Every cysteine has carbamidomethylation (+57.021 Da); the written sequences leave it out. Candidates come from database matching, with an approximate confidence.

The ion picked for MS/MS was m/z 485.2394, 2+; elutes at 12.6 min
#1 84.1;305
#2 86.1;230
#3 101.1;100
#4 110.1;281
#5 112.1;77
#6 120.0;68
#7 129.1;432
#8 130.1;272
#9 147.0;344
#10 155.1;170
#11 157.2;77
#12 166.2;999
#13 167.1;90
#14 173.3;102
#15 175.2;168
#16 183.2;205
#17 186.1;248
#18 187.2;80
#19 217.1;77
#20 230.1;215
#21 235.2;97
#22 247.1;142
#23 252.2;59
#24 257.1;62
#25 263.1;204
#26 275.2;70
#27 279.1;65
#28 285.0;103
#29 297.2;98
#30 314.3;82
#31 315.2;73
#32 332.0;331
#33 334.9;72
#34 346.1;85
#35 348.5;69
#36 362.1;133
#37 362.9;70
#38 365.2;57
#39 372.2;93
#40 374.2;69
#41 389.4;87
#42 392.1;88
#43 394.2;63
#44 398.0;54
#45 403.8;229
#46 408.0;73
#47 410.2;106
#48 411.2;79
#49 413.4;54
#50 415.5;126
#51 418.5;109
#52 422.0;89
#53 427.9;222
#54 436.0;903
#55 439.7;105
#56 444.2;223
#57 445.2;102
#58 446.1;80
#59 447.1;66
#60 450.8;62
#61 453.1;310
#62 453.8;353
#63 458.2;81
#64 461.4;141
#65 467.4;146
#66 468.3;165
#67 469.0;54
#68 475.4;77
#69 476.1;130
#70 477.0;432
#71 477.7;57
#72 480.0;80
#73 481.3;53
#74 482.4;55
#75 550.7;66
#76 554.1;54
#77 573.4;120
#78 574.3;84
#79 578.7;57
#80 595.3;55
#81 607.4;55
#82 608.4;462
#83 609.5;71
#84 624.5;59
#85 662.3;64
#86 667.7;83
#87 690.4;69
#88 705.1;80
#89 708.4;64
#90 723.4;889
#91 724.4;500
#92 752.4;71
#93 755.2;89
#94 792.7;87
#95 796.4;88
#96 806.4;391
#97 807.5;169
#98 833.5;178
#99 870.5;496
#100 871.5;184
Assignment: VM(+15.99)DFEGKK - confident
Monoisotopic mass: 968.4637 Da
Precursor mass error: +0.5 ppm
Share of listed intensity explained: 33%
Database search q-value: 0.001
Protein's organism: Toxoplasma gondii
Neutral mass: 968.464 Da
Matched peaks: {"120.0": "immonium F", "129.1": "y1-H2O", "147.0": "y1", "247.1": "b2", "275.2": "y2", "314.3": "y3-H2O", "332.0": "y3", "362.1": "b3", "436.0": "y7^2+", "461.4": "y4", "481.3": "a4", "608.4": "y5", "609.5": "y5 iso1", "723.4": "y6", "724.4": "y6 iso1", "870.5": "y7", "871.5": "y7 iso1"}

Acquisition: The biological material was derived from Toxoplasma gondii. Protease for the digest: trypsin. MS instrument: Orbitrap Eclipse. The fragment scans are low resolution (about ±0.5 m/z).